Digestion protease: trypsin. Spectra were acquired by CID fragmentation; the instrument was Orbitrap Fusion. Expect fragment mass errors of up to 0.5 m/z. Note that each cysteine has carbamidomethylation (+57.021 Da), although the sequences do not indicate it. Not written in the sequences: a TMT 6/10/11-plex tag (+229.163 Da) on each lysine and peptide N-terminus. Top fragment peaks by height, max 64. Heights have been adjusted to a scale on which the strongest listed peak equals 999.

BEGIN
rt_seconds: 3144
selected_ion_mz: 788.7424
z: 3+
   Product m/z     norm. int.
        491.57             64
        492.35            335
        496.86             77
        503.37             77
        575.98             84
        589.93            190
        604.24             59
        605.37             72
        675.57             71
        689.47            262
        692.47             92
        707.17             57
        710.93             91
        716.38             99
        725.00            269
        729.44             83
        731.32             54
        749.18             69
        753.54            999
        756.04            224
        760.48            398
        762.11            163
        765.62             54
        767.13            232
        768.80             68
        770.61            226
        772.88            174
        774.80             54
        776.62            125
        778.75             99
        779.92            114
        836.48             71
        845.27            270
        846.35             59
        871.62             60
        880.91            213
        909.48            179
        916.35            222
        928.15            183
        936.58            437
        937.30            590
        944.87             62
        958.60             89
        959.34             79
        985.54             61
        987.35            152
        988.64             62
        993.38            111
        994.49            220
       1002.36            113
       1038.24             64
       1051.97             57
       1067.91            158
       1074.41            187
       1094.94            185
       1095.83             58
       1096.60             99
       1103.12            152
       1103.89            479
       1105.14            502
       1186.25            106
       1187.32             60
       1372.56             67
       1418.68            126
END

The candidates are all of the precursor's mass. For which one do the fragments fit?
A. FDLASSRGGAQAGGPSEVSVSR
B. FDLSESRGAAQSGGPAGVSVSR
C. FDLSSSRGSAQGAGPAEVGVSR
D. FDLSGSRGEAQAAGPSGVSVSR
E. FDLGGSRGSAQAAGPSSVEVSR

Best fit: D

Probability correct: 99%
Annotated peaks: y6 604.24, y9 845.27, y10 916.35, y11 987.35, y15 1372.56, y20(2+) 937.30, y21(2+) 994.49, b2 492.35, b3 605.37, b5 749.18, b6 836.48, b7(2+) 496.86, b9(2+) 589.93, b11(2+) 689.47, b12(2+) 725.00, b13(2+) 760.48, b17(2+) 909.48, b19(2+) 1002.36, b20(2+) 1051.97, y21-H2O(2+) 985.54, b5-H2O 731.32, b14-H2O(2+) 779.92, b19-H2O(2+) 993.38, b16(2+) or y19(2+) 880.91, y9 M+1 846.35